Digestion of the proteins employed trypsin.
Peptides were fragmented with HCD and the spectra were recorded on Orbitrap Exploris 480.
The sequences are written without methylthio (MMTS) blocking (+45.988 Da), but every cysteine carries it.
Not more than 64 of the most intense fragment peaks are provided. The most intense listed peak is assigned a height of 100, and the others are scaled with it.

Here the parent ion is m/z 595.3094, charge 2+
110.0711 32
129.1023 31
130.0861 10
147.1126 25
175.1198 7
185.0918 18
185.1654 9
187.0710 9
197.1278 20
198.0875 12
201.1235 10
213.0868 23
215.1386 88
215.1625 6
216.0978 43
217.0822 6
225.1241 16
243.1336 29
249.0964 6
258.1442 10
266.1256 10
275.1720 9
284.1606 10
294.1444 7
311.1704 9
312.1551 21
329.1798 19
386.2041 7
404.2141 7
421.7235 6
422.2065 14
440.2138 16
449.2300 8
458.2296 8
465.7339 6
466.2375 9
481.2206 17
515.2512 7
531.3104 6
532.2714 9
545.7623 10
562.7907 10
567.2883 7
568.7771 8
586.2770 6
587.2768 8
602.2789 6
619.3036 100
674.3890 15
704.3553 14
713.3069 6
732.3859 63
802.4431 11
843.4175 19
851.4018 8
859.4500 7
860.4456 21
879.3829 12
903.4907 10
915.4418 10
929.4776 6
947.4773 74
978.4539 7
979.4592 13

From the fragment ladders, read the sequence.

For precursor m/z 595.3094 and charge 2+: neutral mass 1188.604 Da.

y ions, from the C-terminus, starting at water plus a proton (19.018):
y1 147.1126: +128.0948 = K
y2 275.1720: +128.0594 = Q
y3 404.2141: +129.0421 = E
y4 532.2714: +128.0573 = Q
y5 619.3036: +87.0322 = S
y6 732.3859: +113.0823 = L/I
y7 860.4456: +128.0597 = Q
y8 947.4773: +87.0317 = S
The last y ion falls 242.13 short of MH+, which corresponds to a gap that could be E + L/I, or K + N

The b series is read from the N-terminus and starts from a proton (1.007):
b2 243.1336: +242.1263 = a gap that could be E + L/I, or K + N
b? 915.4418: +672.3082 = an unassigned stretch
Taking water and the last b ion from MH+ leaves 256.16 = a gap that could be K + Q

Sequence with mass gaps: [gap 242.1263]SQLSQEQK. Read L as L or I.

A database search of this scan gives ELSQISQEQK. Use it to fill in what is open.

Gap 242.1263 -> EL (242.127)
Its calculated mass is 1188.599 Da, and the precursor gives 1188.604.

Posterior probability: 99%
Labelled peaks: y1-H2O = 129.10, y1-NH3 = 130.09, y1 = 147.11, int SQ-H2O = 198.09, int LS = 201.12, a2 = 215.14, int SQ = 216.10, b2-H2O = 225.12, b2 = 243.13, y2-NH3 = 258.14, y2 = 275.17, int LSQ-H2O = 311.17, b3-H2O = 312.16, int LSQ = 329.18, y3-H2O = 386.20, y3 = 404.21, y7-H2O++ = 421.72, b4-H2O = 440.21, y8-NH3++ = 465.73, y4 = 532.27, y5-NH3 = 602.28, y5 = 619.30, y6 = 732.39, y7-NH3 = 843.42, y7 = 860.45, b8 = 915.44, y8 = 947.48